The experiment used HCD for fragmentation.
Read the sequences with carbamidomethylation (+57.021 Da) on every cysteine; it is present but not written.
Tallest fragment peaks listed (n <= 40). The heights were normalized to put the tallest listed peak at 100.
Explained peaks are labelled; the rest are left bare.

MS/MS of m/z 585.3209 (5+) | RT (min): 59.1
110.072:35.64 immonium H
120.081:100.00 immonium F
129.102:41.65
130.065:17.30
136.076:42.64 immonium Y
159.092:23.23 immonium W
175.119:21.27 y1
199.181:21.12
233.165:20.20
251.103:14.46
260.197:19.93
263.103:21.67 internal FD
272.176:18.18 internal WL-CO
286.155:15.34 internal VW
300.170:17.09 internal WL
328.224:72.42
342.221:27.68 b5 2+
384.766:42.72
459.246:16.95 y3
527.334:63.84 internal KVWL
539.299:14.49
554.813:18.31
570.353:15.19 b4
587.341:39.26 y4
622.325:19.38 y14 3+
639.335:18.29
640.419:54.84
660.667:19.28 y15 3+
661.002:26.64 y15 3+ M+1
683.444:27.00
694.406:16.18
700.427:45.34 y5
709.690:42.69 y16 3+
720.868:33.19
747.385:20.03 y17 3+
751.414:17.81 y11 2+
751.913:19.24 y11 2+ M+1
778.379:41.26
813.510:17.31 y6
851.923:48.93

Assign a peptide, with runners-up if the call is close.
{"RKVWLLFDYAEHDLWHIIKFHR": "99%"}

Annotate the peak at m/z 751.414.
The peak at m/z 751.414 belongs to y11 2+, i.e. the last 11 residues (HDLWHIIKFHR), charge 2+.